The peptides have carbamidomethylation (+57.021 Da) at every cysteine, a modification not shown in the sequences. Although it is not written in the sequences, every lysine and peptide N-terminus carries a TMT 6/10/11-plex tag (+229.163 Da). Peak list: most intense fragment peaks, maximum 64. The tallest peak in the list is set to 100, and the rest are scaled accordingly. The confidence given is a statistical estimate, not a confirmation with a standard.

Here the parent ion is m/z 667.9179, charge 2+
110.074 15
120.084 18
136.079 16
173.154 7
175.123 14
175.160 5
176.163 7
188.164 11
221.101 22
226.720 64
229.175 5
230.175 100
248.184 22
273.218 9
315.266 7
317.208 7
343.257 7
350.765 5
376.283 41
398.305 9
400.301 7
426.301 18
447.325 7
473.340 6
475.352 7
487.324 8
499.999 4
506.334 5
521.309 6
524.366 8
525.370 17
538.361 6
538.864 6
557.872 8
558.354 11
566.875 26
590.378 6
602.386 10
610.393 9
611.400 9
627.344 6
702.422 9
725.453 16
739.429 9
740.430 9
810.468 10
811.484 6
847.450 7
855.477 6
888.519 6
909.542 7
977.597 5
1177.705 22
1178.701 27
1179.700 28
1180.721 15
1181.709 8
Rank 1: PVVAEYAK (prob. 0.99)
Monoisotopic mass: 1333.8011 Da
Precursor error: +15.1 ppm
Explained intensity: 35%
Bonds covered: 6 of 7
Measured neutral mass: 1333.821 Da
Assignments: tag ion = 230.175 | y1 = 376.283 | b2 = 426.301 | b3 = 525.370 | b5 = 725.453 | immonium Y = 136.079 | y5 = 810.468 | a2 = 398.305 | y4 = 739.429 | y3 = 610.393 | y2 = 447.325 | y6 = 909.542 | y5 isotope = 811.484 | b6 = 888.519

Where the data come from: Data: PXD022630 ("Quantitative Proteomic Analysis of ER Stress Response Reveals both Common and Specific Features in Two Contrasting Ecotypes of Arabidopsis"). Taxon: Arabidopsis thaliana. The study compares the proteome response to endoplasmic reticulum stress, induced by tunicamycin, in seedlings of two Arabidopsis ecotypes (Col and Ler) differing in stress sensitivity, with a bzip28 bzip60 double mutant in the Col background as a further control. Untreated and treated seedlings were analysed in three biological replicates using TMT isobaric labelling, so each run holds a mix of conditions. Experimental condition: material: whole seedlings. The digest was prepared with trypsin. Instrument: Q Exactive, HCD.